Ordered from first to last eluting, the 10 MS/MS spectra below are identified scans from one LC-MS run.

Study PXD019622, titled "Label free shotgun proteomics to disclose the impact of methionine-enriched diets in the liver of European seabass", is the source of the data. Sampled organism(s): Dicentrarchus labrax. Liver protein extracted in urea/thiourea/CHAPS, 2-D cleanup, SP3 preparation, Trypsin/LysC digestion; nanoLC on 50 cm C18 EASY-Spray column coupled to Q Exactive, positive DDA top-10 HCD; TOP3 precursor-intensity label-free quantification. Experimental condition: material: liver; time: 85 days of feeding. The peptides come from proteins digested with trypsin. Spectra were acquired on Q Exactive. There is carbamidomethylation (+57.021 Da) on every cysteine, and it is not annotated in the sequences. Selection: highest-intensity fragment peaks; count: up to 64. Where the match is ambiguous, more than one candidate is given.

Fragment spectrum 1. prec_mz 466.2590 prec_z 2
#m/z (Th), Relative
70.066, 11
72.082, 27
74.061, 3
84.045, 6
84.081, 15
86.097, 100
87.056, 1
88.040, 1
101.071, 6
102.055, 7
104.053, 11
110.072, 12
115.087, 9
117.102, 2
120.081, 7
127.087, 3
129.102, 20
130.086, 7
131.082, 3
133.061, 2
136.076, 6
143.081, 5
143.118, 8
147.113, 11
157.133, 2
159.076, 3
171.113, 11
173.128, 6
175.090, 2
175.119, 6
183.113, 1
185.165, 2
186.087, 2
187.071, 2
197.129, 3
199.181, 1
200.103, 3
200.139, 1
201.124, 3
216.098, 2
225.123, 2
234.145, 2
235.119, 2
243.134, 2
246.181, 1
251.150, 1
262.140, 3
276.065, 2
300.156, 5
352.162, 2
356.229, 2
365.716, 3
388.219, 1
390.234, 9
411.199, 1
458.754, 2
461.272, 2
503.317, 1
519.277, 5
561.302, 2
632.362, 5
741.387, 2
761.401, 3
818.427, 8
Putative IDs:
* LGELEGSVK (99%)
From protein: Myosin-10 (LOC127356306, A0A8C4I0B1)
Identified fragments:
- 147.11: y1 +K
- 246.18: y2 +V
- 390.23: y4 +GS
- 519.28: y5 +E
- 632.36: y6 +L
- 761.40: y7 +E
- 818.43: y8 +G
- 171.11: b2 +LG
- 300.16: b3 +E
- 129.10: y1-H2O
- 130.09: y1-NH3
- 143.12: a2
- 159.08: internal-GE-CO
- 187.07: internal-GE
- 225.12: internal-EL-H2O
- 243.13: internal-EL
- 72.08: immonium V
- 84.05: immonium E-H2O
- 84.08: immonium K-NH3
- 86.10: immonium L/I
- 102.06: immonium E

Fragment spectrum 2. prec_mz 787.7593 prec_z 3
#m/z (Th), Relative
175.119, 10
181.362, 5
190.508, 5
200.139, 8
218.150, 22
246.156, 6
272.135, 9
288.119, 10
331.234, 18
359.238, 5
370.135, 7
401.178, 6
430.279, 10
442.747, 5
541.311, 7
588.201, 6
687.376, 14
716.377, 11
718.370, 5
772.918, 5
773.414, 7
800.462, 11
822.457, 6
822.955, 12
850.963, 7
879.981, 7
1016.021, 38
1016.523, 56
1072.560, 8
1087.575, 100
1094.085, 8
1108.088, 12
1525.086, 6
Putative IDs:
* RDEAQRPGHVSVVIVGGTGDLAK (90%)
From protein: GDH/6PGL endoplasmic bifunctional protein (h6pd, A0A8P4G5N0)
Identified fragments:
- 218.15: y2 +AK
- 331.23: y3 +L
- 718.37: y8
- 272.14: b2 +RD
- 401.18: b3 +E
- 716.38: b13++
- 772.92: b14++ +I
- 822.46: b15++ +V
- 850.96: b16++ +G
- 1016.02: b20++
- 1072.56: b21++ +L
- 1108.09: b22++ +A
- 200.14: y2-H2O
- 1094.09: y22-H2O++
- 773.41: b14++ M+1
- 822.96: b15++ M+1
- 1016.52: b20++ M+1

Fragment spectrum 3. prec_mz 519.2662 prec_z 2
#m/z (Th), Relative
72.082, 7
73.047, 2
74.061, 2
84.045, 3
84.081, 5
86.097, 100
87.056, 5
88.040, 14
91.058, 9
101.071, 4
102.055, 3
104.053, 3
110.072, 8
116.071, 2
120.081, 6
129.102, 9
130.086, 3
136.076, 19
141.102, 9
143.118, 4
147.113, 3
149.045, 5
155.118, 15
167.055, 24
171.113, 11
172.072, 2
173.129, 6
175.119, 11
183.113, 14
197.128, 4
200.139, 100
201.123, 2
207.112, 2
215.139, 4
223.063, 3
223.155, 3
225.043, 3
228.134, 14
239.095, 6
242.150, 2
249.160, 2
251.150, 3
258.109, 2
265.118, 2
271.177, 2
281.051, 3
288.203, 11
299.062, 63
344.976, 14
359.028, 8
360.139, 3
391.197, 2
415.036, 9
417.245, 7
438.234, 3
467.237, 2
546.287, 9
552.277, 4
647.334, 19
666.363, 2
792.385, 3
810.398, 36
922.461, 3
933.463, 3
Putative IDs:
* NIYTEELR (99%)
From protein: Lamin A/C (LOC127367327, A0A8C4EMZ1)
Identified fragments:
- 175.12: y1 +R
- 288.20: y2 +L
- 417.25: y3 +E
- 546.29: y4 +E
- 647.33: y5 +T
- 810.40: y6 +Y
- 228.13: b2 +NI
- 391.20: b3 +Y
- 271.18: y2-NH3
- 792.39: y6-H2O
- 87.06: a1
- 200.14: a2
- 265.12: internal-YT
- 360.14: internal-TEE
- 74.06: immonium T
- 84.05: immonium E-H2O
- 86.10: immonium L/I
- 102.06: immonium E
- 136.08: immonium Y

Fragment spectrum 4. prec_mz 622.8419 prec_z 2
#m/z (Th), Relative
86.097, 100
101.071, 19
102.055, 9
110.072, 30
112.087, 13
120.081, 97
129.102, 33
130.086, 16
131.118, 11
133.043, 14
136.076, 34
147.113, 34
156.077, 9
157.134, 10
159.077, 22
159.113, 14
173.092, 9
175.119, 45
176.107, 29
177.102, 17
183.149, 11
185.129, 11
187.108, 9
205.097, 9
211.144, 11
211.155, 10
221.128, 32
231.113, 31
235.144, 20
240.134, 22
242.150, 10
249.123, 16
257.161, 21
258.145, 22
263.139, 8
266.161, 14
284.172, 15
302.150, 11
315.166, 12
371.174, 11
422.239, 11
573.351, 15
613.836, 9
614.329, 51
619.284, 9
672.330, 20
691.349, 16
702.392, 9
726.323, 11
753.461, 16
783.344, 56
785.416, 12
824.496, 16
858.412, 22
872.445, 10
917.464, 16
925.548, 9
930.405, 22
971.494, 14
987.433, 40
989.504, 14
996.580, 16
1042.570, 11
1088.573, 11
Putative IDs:
* RVTGEEWLVR (99%)
From protein: Major vault protein (mvp, A0A8C4DMN4)
Identified fragments:
- 175.12: y1 +R
- 573.35: y4 +WLV
- 702.39: y5 +E
- 989.50: y8 +TGE
- 1088.57: y9 +V
- 672.33: b6
- 858.41: b7 +W
- 971.49: b8 +L
- 257.16: y2-NH3
- 263.14: b5-H2O++
- 613.84: parent-H2O++
- 614.33: parent-NH3++
- 86.10: immonium L/I
- 102.06: immonium E
- 112.09: immonium R-NH3
Another precursor seems to contribute: ASVGFGGSCFQK, charge 2, m/z 622.79; its peaks: y1 147.11, b2 159.08, b3 258.15, b4 315.17, y3 422.24, y6 726.32, y7 783.34, y9 987.43

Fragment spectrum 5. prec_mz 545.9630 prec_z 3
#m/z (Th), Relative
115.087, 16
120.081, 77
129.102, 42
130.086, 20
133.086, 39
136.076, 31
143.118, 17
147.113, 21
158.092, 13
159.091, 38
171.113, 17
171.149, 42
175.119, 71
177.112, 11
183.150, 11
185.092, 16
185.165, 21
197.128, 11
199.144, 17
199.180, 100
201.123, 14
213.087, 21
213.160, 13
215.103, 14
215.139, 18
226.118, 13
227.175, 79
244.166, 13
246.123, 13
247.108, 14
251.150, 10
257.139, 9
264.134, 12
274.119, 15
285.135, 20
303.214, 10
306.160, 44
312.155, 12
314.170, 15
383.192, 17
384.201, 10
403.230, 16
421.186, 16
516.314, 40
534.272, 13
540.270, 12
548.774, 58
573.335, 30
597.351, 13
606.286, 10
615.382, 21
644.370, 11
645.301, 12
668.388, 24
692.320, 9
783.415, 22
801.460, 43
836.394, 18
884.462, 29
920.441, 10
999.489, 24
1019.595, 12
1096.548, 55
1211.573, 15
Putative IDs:
* LLVVDPDTDAFFKR (99%)
From protein: Na(+)/H(+) exchange regulatory cofactor NHE-RF1 (nherf1b, A0A8P4GE43)
Identified fragments:
- 175.12: y1 +R
- 303.21: y2 +K
- 597.35: y4 +FF
- 668.39: y5 +A
- 783.42: y6 +D
- 884.46: y7 +T
- 999.49: y8 +D
- 1096.55: y9 +P
- 548.77: y9++
- 1211.57: y10 +D
- 606.29: y10++
- 227.18: b2 +LL
- 158.09: y1-NH3
- 199.18: a2
- 171.15: internal-VV-CO
- 185.09: internal-DP-CO
- 185.17: internal-LV-CO
- 199.14: internal-VV
- 213.09: internal-DP
- 213.16: internal-LV
- 215.10: internal-VD
- 312.16: internal-VDP
- 314.17: internal-VVD
- 120.08: immonium F

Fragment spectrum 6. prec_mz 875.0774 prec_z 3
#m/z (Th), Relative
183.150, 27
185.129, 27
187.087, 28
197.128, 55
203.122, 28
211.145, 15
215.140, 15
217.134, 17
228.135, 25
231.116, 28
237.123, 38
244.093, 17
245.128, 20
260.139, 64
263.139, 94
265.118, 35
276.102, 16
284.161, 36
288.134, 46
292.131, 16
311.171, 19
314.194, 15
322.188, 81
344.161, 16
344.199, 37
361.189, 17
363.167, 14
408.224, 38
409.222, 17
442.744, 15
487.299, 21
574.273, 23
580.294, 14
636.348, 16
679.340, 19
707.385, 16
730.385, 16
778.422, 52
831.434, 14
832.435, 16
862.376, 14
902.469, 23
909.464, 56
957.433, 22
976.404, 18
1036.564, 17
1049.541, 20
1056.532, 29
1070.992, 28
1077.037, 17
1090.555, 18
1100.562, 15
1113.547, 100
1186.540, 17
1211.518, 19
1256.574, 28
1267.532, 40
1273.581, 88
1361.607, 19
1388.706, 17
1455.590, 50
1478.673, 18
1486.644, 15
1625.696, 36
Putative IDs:
* TWPVSLGSGLGLGMGYANCQHDFR (90%)
From protein: MICOS complex subunit MIC10 (LOC127372582, A0A8C4EDJ8)
Identified fragments:
- 322.19: y2 +FR
- 574.27: y4 +HD
- 976.40: y7 +NCQ
- 1267.53: y10 +GYA
- 1455.59: y12 +GM
- 1625.70: y14 +GL
- 288.13: b2 +TW
- 260.14: a2
- 228.14: internal-GLG
- 284.16: internal-PVS
- 292.13: internal-GYA

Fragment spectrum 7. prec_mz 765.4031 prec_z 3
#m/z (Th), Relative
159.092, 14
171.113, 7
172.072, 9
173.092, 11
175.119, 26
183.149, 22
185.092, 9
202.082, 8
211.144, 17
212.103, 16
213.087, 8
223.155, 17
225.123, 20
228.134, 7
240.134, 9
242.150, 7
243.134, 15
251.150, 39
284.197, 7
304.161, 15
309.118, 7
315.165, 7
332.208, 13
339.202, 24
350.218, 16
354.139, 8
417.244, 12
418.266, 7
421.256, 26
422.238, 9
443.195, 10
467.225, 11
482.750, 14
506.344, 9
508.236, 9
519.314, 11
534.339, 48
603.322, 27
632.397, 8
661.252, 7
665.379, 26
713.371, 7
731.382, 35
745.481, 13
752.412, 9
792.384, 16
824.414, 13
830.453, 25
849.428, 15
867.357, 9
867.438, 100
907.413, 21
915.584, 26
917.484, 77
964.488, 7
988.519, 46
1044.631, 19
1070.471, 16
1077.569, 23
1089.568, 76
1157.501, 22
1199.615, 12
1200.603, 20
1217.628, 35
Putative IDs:
* HLVALMSDPLQTASVQWLER (99%)
From protein: Adenylosuccinate lyase (adsl, A0A8P4KE20)
Identified fragments:
- 175.12: y1 +R
- 304.16: y2 +E
- 417.24: y3 +L
- 603.32: y4 +W
- 731.38: y5 +Q
- 830.45: y6 +V
- 917.48: y7 +S
- 988.52: y8 +A
- 1089.57: y9 +T
- 1217.63: y10 +Q
- 251.15: b2 +HL
- 350.22: b3 +V
- 421.26: b4 +A
- 534.34: b5 +L
- 665.38: b6 +M
- 752.41: b7 +S
- 867.44: b8 +D
- 964.49: b9 +P
- 482.75: b9++
- 1077.57: b10 +L
- 713.37: y5-H2O
- 1199.62: y10-H2O
- 1200.60: y10-NH3
- 332.21: b3-H2O
- 849.43: b8-H2O
- 223.16: a2
- 506.34: a5
- 171.11: internal-VA
- 173.09: internal-TA
- 183.15: internal-PL-CO
- 185.09: internal-DP-CO
- 211.14: internal-PL
- 213.09: internal-DP
- 225.12: internal-LE-H2O
- 228.13: internal-VQ
- 242.15: internal-LQ
- 243.13: internal-LE
- 284.20: internal-LVA
- 315.17: internal-SVQ
- 339.20: internal-PLQ
- 159.09: immonium W

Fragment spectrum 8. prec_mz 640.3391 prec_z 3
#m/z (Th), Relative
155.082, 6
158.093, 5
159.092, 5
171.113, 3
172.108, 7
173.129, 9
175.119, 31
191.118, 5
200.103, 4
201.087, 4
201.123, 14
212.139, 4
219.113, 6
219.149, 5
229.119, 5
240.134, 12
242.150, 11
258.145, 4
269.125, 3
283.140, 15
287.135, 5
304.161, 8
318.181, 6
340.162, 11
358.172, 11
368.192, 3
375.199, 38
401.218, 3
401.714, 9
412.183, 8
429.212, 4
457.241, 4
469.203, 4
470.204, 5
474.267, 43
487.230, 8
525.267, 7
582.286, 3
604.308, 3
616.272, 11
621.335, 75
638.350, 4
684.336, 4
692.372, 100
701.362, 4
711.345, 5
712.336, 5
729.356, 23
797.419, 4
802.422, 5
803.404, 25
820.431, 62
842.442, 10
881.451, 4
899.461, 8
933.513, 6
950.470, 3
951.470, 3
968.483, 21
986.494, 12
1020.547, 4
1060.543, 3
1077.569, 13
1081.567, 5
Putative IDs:
* FGPGQELLGSLQAFVAER (99%)
From protein: PPC domain-containing protein (LOC127368665, A0A8C4FAV6)
Identified fragments:
- 175.12: y1 +R
- 304.16: y2 +E
- 375.20: y3 +A
- 474.27: y4 +V
- 621.34: y5 +F
- 692.37: y6 +A
- 820.43: y7 +Q
- 933.51: y8 +L
- 1020.55: y9 +S
- 1077.57: y10 +G
- 487.23: b5
- 616.27: b6 +E
- 729.36: b7 +L
- 842.44: b8 +L
- 899.46: b9 +G
- 986.49: b10 +S
- 158.09: y1-NH3
- 287.14: y2-NH3
- 358.17: y3-NH3
- 457.24: y4-NH3
- 604.31: y5-NH3
- 802.42: y7-H2O
- 803.40: y7-NH3
- 401.71: y7-H2O++
- 1060.54: y10-NH3
- 470.20: b5-NH3
- 711.35: b7-H2O
- 712.34: b7-NH3
- 881.45: b9-H2O
- 968.48: b10-H2O
- 1081.57: b11-H2O
- 701.36: a7
- 155.08: internal-GP
- 171.11: internal-LG
- 172.11: internal-QA-CO
- 173.13: internal-SL-CO
- 191.12: internal-AF-CO
- 200.10: internal-QA
- 201.09: internal-AE
- 201.12: internal-SL
- 219.11: internal-AF
- 240.13: internal-LGS-H2O
- 242.15: internal-LQ
- 258.15: internal-LGS
- 283.14: internal-PGQ
- 318.18: internal-AFV
- 340.16: internal-GPGQ
- 412.18: internal-PGQE
- 525.27: internal-PGQEL
- 638.35: internal-PGQELL

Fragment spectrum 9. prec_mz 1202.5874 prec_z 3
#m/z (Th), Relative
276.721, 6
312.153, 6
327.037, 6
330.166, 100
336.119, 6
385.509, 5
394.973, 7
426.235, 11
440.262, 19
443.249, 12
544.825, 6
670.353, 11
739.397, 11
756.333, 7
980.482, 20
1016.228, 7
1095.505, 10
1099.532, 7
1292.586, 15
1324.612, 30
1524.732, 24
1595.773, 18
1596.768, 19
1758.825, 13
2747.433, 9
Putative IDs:
* SELLPTVQALESMGYDLYASLGTADFYTEHGVK (90%)
From protein: Multifunctional protein CAD (cad, A0A8C4HKD8)
Identified fragments:
- 440.26: y4
- 670.35: y6 +TE
- 980.48: y8 +FY
- 1095.51: y9 +D
- 1324.61: y12 +GTA
- 1524.73: y14 +SL
- 1595.77: y15 +A
- 1758.83: y16 +Y
- 330.17: b3 +SEL
- 443.25: b4 +L
- 312.15: b3-H2O
- 336.12: internal-GYD
- 426.24: internal-PTVQ
- 1596.77: y15 M+1

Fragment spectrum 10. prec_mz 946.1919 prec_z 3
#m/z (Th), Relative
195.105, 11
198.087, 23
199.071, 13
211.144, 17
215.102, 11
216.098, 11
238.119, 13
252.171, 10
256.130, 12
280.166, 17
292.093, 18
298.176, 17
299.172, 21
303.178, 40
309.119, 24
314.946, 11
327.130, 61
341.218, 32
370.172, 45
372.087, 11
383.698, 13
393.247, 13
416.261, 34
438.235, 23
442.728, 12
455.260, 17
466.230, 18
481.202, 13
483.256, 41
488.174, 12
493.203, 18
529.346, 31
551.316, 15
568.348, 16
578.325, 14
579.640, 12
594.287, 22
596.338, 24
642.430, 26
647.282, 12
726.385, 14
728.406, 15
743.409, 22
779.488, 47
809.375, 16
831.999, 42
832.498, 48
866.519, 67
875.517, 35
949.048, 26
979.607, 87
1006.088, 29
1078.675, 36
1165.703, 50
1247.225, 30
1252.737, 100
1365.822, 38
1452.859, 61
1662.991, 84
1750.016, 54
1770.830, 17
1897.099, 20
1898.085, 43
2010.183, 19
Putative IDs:
* ESQPSANLLFSPISISSVLSHLLLGAR (99%)
From protein: Serpin peptidase inhibitor, clade G (C1 inhibitor), member 1 (serping1, A0A8C4IUI1)
Identified fragments:
- 303.18: y3 +GAR
- 416.26: y4 +L
- 529.35: y5 +L
- 642.43: y6 +L
- 779.49: y7 +H
- 866.52: y8 +S
- 979.61: y9 +L
- 1078.68: y10 +V
- 1165.70: y11 +S
- 1252.74: y12 +S
- 1365.82: y13 +I
- 1452.86: y14 +S
- 1662.99: y16 +PI
- 832.00: y16++
- 1750.02: y17 +S
- 875.52: y17++
- 1897.10: y18 +F
- 949.05: y18++
- 2010.18: y19 +L
- 199.07: b2-H2O
- 327.13: b3-H2O
- 809.38: b8-H2O
- 198.09: internal-SQ-H2O
- 211.14: internal-PI
- 216.10: internal-SQ
- 238.12: internal-PSA-H2O
- 256.13: internal-PSA
- 280.17: internal-SPI-H2O
- 298.18: internal-SPI
- 299.17: internal-ANL
- 341.22: internal-NLL
- 370.17: internal-PSAN
- 483.26: internal-PSANL
- 596.34: internal-PSANLL
- 832.50: y16++ M+1